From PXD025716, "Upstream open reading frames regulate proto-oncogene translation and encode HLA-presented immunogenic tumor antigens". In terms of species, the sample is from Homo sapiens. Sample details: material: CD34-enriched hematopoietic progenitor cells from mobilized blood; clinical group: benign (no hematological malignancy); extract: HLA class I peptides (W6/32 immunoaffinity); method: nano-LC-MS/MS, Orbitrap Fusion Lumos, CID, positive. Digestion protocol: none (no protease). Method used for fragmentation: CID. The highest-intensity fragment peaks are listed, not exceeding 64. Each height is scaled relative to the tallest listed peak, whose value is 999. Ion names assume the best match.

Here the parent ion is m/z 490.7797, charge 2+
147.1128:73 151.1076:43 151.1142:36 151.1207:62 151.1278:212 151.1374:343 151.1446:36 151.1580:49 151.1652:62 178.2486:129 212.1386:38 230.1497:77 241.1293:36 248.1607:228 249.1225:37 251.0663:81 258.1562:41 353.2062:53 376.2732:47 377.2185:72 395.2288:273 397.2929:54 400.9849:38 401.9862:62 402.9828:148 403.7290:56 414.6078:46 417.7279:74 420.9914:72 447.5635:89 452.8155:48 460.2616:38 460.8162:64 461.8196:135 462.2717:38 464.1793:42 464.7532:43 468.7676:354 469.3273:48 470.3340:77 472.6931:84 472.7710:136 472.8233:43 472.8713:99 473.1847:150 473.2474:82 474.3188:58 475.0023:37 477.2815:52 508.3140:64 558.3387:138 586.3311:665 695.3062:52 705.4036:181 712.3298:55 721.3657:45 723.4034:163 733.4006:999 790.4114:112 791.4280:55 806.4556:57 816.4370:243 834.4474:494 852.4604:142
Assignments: 147.1128: y1; 230.1497: y2-H2O; 241.1293: b2-NH3; 248.1607: y2; 249.1225: int(FT); 258.1562: b2; 377.2185: y3-H2O; 395.2288: y3; 417.7279: b8++; 473.2474: b5; 508.3140: y4; 558.3387: a6; 586.3311: b6; 705.4036: a7; 723.4034: y7; 733.4006: b7; 806.4556: a8; 816.4370: b8-H2O; 834.4474: b8
Hits: {"TRSGAIFTK": "99%"}
Molecular formula: C43H73N13O13
Precursor mass error: -0.2 ppm
Explained intensity: 51%
Bond coverage: 5 of 8
Source protein: DNA mismatch repair protein Msh6 (MSH6, P52701)
Location: 720-728
Neutral mass: 979.545 Da